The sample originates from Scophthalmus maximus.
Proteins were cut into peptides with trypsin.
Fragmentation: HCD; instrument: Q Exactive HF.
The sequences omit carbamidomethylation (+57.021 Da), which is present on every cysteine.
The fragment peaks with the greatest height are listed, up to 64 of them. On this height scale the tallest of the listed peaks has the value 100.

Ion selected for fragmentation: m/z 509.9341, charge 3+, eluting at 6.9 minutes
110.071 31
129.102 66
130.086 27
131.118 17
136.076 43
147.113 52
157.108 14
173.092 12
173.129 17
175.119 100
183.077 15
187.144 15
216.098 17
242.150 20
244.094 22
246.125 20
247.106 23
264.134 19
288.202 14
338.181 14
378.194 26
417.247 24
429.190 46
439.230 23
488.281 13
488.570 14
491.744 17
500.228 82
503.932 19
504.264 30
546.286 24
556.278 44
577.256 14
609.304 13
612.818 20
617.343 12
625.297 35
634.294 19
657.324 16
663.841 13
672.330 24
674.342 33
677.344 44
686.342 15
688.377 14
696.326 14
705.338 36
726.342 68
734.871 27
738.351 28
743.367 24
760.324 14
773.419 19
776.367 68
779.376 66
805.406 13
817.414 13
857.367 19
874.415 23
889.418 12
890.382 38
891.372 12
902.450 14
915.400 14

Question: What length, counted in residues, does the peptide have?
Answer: 12 amino acid residues.

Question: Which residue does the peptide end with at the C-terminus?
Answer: Arginine, symbol R.

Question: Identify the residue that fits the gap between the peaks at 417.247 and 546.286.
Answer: That is a gap of 129.039, so it matches glutamate (E) (residue mass 129.043).

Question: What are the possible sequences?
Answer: RRPSEEVQELER, probability 0.99

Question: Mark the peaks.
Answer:
y1 175.119
y3 417.247
y4 546.286
y5 674.342
y6 773.419
y7 902.450
y11(2+) 686.342
b2(2+) 157.108
b6(2+) 378.194
b9(2+) 556.278
b10(2+) 612.818
b11(2+) 677.344
y5-17 657.324
b5-17 609.304
b6-17 738.351
p-18(3+) 503.932
p-17(3+) 504.264

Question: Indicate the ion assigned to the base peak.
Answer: The peak at m/z 175.119 comes from y1, that is, the last residue (R), charge 1+.

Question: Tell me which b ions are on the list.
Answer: b2, b6, b9, b10 and b11.

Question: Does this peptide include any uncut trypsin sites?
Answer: The chain stayed uncut after R1, which makes 1.

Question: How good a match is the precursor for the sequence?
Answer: The m/z calculates to 509.9340, so the error is +0.2 ppm.